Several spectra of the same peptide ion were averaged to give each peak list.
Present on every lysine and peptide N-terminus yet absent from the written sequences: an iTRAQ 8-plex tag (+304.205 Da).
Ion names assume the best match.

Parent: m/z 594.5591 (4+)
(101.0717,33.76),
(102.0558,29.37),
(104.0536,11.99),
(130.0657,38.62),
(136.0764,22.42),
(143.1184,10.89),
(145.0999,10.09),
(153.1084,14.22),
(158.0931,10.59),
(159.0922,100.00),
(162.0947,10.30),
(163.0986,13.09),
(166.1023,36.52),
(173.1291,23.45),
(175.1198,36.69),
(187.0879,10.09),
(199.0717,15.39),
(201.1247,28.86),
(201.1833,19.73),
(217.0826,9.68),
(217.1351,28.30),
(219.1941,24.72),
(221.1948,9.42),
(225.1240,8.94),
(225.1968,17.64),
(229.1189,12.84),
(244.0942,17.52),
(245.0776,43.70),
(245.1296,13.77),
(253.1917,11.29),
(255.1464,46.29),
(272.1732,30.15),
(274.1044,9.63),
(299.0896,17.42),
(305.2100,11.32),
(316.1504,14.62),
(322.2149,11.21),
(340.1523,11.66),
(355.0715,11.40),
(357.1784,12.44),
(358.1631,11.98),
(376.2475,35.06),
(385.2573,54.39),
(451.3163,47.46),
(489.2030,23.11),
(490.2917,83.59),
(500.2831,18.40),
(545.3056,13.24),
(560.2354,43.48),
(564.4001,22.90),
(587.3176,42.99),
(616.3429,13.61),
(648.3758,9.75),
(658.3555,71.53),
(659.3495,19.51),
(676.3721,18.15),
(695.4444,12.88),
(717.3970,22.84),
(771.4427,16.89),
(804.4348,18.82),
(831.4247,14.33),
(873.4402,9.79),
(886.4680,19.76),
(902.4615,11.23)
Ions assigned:
ion	m/z
y1 +R	175.1198
y2 +P	272.1732
y3 +L	385.2573
y4 +D	500.2831
y5 +S	587.3176
y6 +A	658.3555
y7 +I	771.4427
y8 +D	886.4680
b1 +A	376.2475
b2 +N	490.2917
b3 +W	676.3721
b4 +Q	804.4348
y1-NH3	158.0931
y2-NH3	255.1464
b3-NH3	659.3495
a3	648.3758
internal-SI-CO	173.1291
internal-SI	201.1247
internal-DE-CO	217.0826
internal-ID	229.1189
internal-QD	244.0942
internal-DE	245.0776
internal-ASD	274.1044
internal-SID	316.1504
internal-IDE-H2O	340.1523
internal-LQD	357.1784
internal-IDE	358.1631
immonium Q	101.0717
immonium E	102.0558
immonium W	159.0922
cleaved tag	305.2100
Sequence: ANWQSIDELQDIASDLPR [99%]
Monoisotopic mass: 2374.2072 Da | Intensity explained: 60% | Protein match: Protein YecM (yecM, P52007) | Residues: 2-19

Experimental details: Sample from Escherichia coli. Acquired with HCD fragmentation.